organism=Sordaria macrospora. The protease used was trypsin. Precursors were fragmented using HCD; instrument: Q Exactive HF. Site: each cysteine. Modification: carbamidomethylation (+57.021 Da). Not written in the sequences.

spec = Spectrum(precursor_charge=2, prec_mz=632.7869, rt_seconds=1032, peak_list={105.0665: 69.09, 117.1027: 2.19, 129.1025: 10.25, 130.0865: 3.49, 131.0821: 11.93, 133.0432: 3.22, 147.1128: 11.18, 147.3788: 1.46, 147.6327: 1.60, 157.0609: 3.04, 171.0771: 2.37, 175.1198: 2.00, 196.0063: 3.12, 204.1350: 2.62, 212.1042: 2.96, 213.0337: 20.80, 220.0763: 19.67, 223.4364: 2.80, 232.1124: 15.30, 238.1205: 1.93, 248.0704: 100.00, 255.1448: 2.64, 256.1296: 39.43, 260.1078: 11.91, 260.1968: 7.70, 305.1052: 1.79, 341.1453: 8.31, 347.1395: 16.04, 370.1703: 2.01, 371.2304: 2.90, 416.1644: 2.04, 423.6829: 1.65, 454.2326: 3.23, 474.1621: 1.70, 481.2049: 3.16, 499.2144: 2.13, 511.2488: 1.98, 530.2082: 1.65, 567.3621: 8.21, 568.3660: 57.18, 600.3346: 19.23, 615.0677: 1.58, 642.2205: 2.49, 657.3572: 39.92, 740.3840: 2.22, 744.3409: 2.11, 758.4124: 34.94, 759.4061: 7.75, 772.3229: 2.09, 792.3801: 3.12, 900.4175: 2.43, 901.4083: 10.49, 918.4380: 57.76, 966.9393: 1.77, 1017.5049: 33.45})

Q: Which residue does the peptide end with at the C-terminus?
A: K, lysine.

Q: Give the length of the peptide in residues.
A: Peptide length = 11 residues.

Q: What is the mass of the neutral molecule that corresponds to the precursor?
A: It comes to 1263.559 Da, via (m/z − 1.00728) × 2.

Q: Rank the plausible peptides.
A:
1. SCVCTGPNELK: very high, 99%

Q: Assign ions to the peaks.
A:
y1-H2O	129.1025
y1-NH3	130.0865
Imm-C(cam)	133.0432
y1	147.1128
int(PN)	212.1042
a2	220.0763
int(CV-CO)	232.1124
int(TGP-H2O)	238.1205
b2	248.0704
int(TGP)	256.1296
int(CV)	260.1078
y2	260.1968
int(PNE)	341.1453
b3	347.1395
int(TGPN)	370.1703
y3-H2O	371.2304
int(PNEL)	454.2326
y5	600.3346
y6	657.3572
y7	758.4124
y8-H2O	900.4175
y8-NH3	901.4083
y8	918.4380
y9	1017.5049